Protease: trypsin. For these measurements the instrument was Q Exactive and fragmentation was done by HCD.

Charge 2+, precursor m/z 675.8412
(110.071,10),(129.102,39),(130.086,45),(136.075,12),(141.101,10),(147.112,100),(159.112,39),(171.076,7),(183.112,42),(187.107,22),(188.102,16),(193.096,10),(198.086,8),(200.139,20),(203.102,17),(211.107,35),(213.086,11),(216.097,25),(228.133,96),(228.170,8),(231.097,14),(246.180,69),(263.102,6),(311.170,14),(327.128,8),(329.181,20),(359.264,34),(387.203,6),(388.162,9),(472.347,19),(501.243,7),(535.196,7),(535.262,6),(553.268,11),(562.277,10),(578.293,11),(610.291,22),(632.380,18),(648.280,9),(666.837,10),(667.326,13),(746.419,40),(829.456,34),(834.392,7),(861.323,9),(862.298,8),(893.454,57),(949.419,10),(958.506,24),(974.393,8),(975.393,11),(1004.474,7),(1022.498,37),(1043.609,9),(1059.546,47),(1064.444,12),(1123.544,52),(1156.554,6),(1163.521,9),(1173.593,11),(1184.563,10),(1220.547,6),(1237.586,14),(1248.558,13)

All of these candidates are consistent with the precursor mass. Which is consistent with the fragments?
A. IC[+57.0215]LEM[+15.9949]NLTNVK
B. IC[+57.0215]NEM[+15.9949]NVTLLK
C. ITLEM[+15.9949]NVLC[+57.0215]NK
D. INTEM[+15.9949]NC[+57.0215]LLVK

Selected: D, INTEM[+15.9949]NC[+57.0215]LLVK.

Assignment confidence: confident
Fragment annotation: 147.112: y1, 228.133: b2, 246.180: y2, 893.454: y7, 1123.544: y9, 1059.546: y9-CH4SO, 130.086: y1-NH3, 746.419: y6, 129.102: y1-H2O, 1022.498: y8, 211.107: b2-NH3, 359.264: y3, 829.456: y7-CH4SO, 216.097: internal NT, 610.291: y10-H2O++, 200.139: a2, 329.181: b3, 472.347: y4, 632.380: y5, 203.102: internal TE-CO, 188.102: internal NT-CO, 1237.586: y10, 231.097: internal TE, 311.170: b3-H2O, 667.326: precursor-NH3++, 1173.593: y10-CH4SO, 975.393: b8-NH3, 213.086: internal TE-H2O, 553.268: y9-H2O++, 666.837: precursor-H2O++, 562.277: y9++, 388.162: internal NC[+57.0215]L, 861.323: b7-H2O, 228.170: y2-H2O, 862.298: b7-NH3, 198.086: internal NT-H2O, 535.196: internal M[+15.9949]NC[+57.0215]L, 501.243: internal NC[+57.0215]LL, 387.203: internal C[+57.0215]LL